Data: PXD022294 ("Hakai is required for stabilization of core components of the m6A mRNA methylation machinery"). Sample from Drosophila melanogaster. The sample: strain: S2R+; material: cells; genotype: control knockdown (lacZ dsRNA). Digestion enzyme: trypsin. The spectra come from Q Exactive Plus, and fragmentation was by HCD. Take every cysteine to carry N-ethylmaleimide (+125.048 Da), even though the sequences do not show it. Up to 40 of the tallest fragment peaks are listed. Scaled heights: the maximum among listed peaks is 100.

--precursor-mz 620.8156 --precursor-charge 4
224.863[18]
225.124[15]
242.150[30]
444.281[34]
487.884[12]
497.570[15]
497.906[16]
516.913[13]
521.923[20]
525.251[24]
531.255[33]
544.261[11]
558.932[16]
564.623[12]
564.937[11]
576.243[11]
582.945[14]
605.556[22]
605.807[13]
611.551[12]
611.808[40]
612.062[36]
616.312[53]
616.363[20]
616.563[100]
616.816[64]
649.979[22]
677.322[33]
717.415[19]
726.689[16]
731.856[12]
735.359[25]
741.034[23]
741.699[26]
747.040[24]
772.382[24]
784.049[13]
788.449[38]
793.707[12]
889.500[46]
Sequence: LQQQHHHNTTQHTTATTAPSLK
Certainty: good, 90%
PTMs: none | Calculated monoisotopic mass: 2479.2316 Da | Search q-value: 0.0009 | Protein: Isoform C of PDZ and LIM domain protein Zasp (Zasp52, A1ZA47-3) | Protein positions: 572-593 | Organism: Drosophila melanogaster | Order taken from the database: L1-Q2, Q3-H6, H7-Q11, T17-A18, P19-K22
Explained peaks:
224.863[18] = ?
225.124[15] = b2-NH3
242.150[30] = b2
444.281[34] = y4
487.884[12] = ?
497.570[15] = b12(3+)
497.906[16] = b12(3+)+i
516.913[13] = ?
521.923[20] = ?
525.251[24] = ?
531.255[33] = b13(3+)
544.261[11] = ?
558.932[16] = ?
564.623[12] = ?
564.937[11] = b14(3+)
576.243[11] = ?
582.945[14] = ?
605.556[22] = ?
605.807[13] = ?
611.551[12] = ?
611.808[40] = ?
612.062[36] = ?
616.312[53] = precursor-H2O(4+)
616.363[20] = y6
616.563[100] = precursor-NH3(4+)
616.816[64] = precursor-NH3(4+)+i
649.979[22] = ?
677.322[33] = b11(2+)
717.415[19] = y7
726.689[16] = ?
731.856[12] = ?
735.359[25] = ?
741.034[23] = ?
741.699[26] = ?
747.040[24] = y20(3+)
772.382[24] = b6
784.049[13] = ?
788.449[38] = y8
793.707[12] = ?
889.500[46] = y9